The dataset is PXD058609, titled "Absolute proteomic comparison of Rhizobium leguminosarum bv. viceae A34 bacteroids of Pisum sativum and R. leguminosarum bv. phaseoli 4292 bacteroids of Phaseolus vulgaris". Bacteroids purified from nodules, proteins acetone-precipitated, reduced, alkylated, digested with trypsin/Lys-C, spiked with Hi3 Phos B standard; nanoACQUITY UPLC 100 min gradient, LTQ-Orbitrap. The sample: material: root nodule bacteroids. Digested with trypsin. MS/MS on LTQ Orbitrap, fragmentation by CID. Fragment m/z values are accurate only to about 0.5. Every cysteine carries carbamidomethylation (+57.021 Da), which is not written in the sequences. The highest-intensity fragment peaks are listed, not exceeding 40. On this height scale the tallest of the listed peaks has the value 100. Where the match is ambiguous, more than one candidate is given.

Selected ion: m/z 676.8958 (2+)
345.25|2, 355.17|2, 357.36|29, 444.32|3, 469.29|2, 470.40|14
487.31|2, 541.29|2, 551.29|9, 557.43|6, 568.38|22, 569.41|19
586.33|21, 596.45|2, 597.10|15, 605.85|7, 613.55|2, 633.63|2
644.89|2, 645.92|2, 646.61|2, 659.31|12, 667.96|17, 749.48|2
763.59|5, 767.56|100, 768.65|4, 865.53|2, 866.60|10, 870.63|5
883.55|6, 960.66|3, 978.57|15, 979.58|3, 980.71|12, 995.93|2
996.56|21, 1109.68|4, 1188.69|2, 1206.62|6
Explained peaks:
- 357.36: y3
- 470.40: y4
- 557.43: y5
- 767.56: y7
- 866.60: y8
- 980.71: y9
- 1109.68: y10
- 605.85: y11^2
- 487.31: b5
- 586.33: b6
- 883.55: b9
- 996.56: b10
- 1206.62: b12
- 749.48: y7-18
- 597.10: y11-18^2
- 355.17: b4-18
- 469.29: b5-18
- 568.38: b6-18
- 865.53: b9-18
- 978.57: b10-18
- 1188.69: b12-18
- 345.25: a4
- 667.96: p-18^2
- 768.65: y7 13C
Candidate: AATENVPLSLPIK (prob. 0.99)
Mods: none
Chemical formula: C61H105N15O19
Calculated monoisotopic mass: 1351.7711 Da
Mass error: +4.4 ppm
Bond coverage: 9 of 12
Source protein: Tyrosinase (GGE66_006743, A0A7W7E3W6)
Protein's organism: Rhizobium leguminosarum
Measured neutral mass: 1351.777 Da